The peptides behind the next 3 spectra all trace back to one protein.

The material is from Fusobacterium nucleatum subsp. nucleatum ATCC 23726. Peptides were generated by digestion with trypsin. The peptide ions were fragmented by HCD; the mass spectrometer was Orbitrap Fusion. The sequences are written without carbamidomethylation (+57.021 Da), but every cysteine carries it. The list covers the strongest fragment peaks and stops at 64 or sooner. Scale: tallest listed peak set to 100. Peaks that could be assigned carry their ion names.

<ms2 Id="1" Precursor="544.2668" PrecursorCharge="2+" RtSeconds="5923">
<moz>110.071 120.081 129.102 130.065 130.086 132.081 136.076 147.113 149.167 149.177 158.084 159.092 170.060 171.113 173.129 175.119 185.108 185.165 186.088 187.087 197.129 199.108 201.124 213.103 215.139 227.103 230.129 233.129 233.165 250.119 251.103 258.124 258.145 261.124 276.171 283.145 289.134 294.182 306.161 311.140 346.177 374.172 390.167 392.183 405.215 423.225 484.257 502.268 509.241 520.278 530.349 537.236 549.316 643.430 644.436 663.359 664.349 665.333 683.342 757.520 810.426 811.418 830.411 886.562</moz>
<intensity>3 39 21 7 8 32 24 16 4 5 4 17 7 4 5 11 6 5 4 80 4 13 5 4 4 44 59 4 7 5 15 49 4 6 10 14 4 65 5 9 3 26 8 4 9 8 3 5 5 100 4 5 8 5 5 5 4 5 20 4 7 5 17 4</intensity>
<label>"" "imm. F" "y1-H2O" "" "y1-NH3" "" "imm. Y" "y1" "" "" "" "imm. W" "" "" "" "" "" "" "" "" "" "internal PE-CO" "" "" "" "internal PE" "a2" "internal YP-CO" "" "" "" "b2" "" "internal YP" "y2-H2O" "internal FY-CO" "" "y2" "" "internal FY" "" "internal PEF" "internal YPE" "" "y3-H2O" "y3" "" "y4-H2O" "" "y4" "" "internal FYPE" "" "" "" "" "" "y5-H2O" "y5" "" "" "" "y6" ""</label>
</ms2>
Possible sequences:
1) AWFYPEFK - 99%

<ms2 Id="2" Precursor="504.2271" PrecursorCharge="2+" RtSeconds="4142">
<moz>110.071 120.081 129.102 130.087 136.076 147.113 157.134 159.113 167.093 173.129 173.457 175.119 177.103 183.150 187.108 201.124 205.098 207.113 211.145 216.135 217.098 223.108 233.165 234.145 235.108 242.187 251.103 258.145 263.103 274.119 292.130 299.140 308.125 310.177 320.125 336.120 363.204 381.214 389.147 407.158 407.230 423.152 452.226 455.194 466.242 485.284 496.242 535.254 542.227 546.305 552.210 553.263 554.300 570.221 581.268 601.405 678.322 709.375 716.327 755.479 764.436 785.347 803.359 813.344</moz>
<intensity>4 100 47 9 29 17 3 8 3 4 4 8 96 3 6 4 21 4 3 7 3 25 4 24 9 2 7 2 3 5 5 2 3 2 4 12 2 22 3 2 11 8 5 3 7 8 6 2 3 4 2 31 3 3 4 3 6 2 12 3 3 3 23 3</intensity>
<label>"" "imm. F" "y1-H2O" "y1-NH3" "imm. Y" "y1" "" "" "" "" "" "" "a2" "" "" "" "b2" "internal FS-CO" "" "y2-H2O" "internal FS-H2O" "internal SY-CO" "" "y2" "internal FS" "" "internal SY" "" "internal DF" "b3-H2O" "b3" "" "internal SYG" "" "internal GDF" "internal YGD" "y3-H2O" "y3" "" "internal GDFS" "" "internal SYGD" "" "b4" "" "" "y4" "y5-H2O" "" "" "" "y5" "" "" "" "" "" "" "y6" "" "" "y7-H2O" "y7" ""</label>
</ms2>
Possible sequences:
1) GFSYGDFSK - 99%

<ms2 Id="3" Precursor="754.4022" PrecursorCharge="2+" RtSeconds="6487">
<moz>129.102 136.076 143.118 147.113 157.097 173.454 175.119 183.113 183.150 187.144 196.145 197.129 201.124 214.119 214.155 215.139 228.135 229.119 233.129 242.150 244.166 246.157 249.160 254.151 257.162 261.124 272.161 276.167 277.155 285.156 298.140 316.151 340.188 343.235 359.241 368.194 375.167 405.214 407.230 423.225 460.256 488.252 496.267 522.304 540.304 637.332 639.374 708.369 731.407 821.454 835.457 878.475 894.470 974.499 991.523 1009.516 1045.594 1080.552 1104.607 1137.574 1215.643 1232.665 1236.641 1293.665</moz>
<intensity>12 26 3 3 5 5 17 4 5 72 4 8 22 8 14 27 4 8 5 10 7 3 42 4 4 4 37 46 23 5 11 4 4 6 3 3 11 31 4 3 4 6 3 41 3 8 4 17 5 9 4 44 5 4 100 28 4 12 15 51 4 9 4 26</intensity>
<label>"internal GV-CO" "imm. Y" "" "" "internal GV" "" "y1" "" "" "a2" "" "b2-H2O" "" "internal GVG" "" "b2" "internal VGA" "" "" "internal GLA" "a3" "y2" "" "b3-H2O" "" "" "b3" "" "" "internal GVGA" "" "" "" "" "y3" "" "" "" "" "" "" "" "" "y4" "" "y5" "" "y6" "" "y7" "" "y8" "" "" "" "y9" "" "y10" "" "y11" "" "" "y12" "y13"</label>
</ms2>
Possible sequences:
1) TIGVGAMGLADYLAR - 99%
Another precursor seems to contribute: YIQIPYNILDTR, charge 2, m/z 754.91; its peaks: 276.17 (y2), 277.16 (b2), 405.21 (b3), 731.41 (y6), 894.47 (y7), 991.52 (y8), 1104.61 (y9), 1232.67 (y10)

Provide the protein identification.
Ribonucleoside-diphosphate reductase (HMPREF0397_1717, D5RET2).

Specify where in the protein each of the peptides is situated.
GFSYGDFSK (98-106), TIGVGAMGLADYLAR (524-538), AWFYPEFK (670-677).

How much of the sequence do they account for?
4% (32 of 755 residues).